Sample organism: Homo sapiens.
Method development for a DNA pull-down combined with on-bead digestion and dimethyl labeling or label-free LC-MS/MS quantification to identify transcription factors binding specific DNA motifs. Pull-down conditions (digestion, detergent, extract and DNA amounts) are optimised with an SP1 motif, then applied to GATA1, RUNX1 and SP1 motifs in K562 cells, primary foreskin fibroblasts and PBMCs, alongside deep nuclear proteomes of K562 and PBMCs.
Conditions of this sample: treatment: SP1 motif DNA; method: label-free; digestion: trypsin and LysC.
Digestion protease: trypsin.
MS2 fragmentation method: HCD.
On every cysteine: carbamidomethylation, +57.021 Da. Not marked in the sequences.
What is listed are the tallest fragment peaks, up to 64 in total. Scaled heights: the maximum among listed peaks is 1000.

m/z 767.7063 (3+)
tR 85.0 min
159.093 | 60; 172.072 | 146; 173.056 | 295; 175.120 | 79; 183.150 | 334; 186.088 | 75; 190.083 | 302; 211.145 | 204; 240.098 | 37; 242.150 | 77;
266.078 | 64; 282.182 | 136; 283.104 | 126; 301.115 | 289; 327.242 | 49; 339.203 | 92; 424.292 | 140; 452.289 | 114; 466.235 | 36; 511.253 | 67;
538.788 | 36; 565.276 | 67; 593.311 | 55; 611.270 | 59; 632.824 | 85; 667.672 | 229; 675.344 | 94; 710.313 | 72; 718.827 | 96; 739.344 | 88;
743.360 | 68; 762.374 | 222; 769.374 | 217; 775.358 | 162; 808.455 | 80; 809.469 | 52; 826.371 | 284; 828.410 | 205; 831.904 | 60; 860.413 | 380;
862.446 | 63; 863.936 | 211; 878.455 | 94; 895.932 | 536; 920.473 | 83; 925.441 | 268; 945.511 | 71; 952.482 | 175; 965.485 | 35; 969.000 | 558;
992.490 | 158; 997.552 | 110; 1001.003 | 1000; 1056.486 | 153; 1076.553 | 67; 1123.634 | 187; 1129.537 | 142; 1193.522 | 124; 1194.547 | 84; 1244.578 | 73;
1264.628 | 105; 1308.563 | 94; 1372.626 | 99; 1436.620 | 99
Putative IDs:
1) DGQPLAGLIQDHMVSGASM(+15.99)TTR | 99%
Mods: oxidation on M19 | Precursor mass error: +3.5 ppm | Bond coverage: 14 of 21 | Neutral mass: 2300.097 Da | Order not shown by the fragments: D1-G2, D11-H12, G16-T21
Fragment annotation: b(2) 173.056, y(1) 175.120, PL-28 internal 183.150, GQ internal 186.088, PL internal 211.145, IQ internal 242.150, PLA internal 282.182, b(3)-18 283.104, b(3) 301.115, QPL internal 339.203, PLAGL internal 452.289, b(5) 511.253, y(19)^3 667.672, y(7)-64 675.344, y(13)-17^2 710.313, y(13)^2 718.827, y(7) 739.344, y(14)-64^2 743.360, y(8)-64 762.374, y(14)^2 775.358, y(8) 826.371, y(16)-64^2 828.410, y(15)^2 831.904, y(16)^2 860.413, y(17)-64^2 863.936, y(17)^2 895.932, y(18)-64^2 920.473, y(9) 925.441, y(18)^2 952.482, y(19)-64^2 969.000, y(19)-17^2 992.490, y(19)^2 1001.003, y(10) 1056.486, y(12)-64 1244.578, y(12) 1308.563, y(13)-64 1372.626, y(13) 1436.620